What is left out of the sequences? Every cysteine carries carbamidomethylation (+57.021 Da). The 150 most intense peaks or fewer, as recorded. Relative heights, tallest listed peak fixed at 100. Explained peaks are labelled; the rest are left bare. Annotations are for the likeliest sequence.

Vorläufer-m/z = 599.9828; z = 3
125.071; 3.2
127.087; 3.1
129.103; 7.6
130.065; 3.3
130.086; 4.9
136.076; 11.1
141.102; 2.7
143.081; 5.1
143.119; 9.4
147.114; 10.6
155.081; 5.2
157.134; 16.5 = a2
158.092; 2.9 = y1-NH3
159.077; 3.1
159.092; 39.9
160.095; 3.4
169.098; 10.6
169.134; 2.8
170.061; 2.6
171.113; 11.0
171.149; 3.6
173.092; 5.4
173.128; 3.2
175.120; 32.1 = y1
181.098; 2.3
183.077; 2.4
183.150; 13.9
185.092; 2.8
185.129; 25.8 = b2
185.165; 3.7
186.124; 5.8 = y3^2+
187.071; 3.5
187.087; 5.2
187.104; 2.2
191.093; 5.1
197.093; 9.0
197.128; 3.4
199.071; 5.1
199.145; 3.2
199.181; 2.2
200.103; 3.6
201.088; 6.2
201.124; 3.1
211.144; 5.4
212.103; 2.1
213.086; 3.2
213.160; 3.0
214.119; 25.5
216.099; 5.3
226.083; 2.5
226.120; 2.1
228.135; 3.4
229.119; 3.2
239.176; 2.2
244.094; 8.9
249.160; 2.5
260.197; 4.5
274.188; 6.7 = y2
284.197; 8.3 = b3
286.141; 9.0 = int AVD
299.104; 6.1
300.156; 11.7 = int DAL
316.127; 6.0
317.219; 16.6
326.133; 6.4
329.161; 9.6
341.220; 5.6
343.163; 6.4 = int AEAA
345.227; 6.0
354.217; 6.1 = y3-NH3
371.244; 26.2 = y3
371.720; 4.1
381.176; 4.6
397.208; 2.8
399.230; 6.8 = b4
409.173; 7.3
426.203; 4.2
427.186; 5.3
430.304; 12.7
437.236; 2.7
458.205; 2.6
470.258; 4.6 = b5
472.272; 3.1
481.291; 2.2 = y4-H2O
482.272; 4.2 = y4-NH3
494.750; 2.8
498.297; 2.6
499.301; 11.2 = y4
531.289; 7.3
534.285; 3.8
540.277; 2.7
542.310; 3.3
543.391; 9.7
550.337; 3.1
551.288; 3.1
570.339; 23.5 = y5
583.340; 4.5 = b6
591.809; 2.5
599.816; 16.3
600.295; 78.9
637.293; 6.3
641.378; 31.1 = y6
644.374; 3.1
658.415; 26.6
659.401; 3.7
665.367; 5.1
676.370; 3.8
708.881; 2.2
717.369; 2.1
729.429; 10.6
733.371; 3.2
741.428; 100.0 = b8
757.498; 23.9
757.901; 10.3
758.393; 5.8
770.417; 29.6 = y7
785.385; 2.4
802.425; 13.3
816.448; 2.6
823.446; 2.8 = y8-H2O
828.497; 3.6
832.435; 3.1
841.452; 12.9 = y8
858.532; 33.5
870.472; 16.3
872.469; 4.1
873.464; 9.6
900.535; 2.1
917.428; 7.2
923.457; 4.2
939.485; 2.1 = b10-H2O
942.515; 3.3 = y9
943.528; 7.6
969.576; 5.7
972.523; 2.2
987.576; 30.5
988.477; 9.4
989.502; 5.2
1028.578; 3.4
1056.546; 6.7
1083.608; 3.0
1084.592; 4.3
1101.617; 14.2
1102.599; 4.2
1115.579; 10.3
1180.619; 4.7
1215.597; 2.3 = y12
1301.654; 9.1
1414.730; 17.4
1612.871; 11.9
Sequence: LAVDALSADTAEAAQPVR (high, 99%)
Chemical formula: C76H128N22O28 | Theoretical neutral mass: 1796.9268 Da | Intensity explained: 31% | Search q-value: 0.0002 | Neutral mass: 1796.927 Da | Residues the ladder does not order: L1-A2, S7-A8

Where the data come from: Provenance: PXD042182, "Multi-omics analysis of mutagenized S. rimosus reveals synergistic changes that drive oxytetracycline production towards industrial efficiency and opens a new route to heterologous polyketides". In terms of species, the sample is from Streptomyces rimosus subsp. rimosus. Experimental condition: material: cells. Proteins were proteolysed with trypsin. Instrument: Q Exactive HF. The peak lists were processed by MaxQuant, which moves fragments of known charge to their 1+ m/z.